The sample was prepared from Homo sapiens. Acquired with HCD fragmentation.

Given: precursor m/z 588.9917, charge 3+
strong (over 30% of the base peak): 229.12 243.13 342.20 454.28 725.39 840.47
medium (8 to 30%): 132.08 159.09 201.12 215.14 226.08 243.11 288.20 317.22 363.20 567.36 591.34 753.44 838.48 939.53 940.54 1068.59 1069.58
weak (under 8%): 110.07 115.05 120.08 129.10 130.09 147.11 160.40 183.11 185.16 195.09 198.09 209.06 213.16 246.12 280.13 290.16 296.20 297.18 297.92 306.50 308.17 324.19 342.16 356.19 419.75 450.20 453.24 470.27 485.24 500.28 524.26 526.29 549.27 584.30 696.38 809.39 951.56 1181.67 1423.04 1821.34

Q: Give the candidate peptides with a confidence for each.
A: NQLEVLEVSWLHGLK
Confidence: 99%

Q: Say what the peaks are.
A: [(110.07, "imm H"), (129.10, "y1-H2O"), (130.09, "y1-NH3"), (147.11, "y1"), (159.09, "imm W"), (226.08, "b2-NH3"), (243.11, "b2"), (308.17, "LHG internal"), (317.22, "y3"), (324.19, "LEV-H2O internal"), (342.20, "LEV internal"), (356.19, "b3"), (454.28, "y4"), (470.27, "y8²⁺"), (485.24, "b4"), (524.26, "SWLH internal"), (567.36, "y5"), (584.30, "b5"), (591.34, "y10²⁺"), (696.38, "y12-H2O²⁺"), (753.44, "y6"), (840.47, "y7"), (939.53, "y8"), (940.54, "y8 M+1"), (1068.59, "y9"), (1181.67, "y10")]

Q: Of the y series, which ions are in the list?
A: y1, y3, y4, y5, y6, y7, y8, y9 and y10.

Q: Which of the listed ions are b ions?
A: b2, b3, b4 and b5.

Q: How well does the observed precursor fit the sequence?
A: The error is -2.1 ppm relative to the theoretical m/z of 588.9929.